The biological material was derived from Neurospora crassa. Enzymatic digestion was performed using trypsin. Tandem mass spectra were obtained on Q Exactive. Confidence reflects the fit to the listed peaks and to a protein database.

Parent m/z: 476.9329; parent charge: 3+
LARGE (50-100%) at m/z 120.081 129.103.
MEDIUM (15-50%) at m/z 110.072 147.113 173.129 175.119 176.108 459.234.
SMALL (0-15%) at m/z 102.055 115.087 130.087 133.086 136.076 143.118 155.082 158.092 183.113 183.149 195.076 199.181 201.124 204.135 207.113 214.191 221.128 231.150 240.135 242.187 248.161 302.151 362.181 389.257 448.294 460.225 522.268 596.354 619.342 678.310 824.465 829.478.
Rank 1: FTVEKDIAQHIK [good]
Modifications: none | Chemical formula: C65H105N17O19 | Calculated mass: 1427.7773 Da | Mass error: -0.3 ppm | Cleavages seen: 3 of 11 | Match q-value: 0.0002 | Protein match: Dynein light chain (NCU02610, V5IRH6) | Organism: Neurospora crassa | Measured neutral mass: 1427.777 Da | Order not shown by the fragments: F1-K5, D6-I7, A8-I11
Annotated peaks: 147.113 y1, 596.354 y5, 824.465 y7, 129.103 y1-H2O, 130.087 y1-NH3, 242.187 y2-H2O, 221.128 a2, 102.055 imm E, 110.072 imm H, 120.081 imm F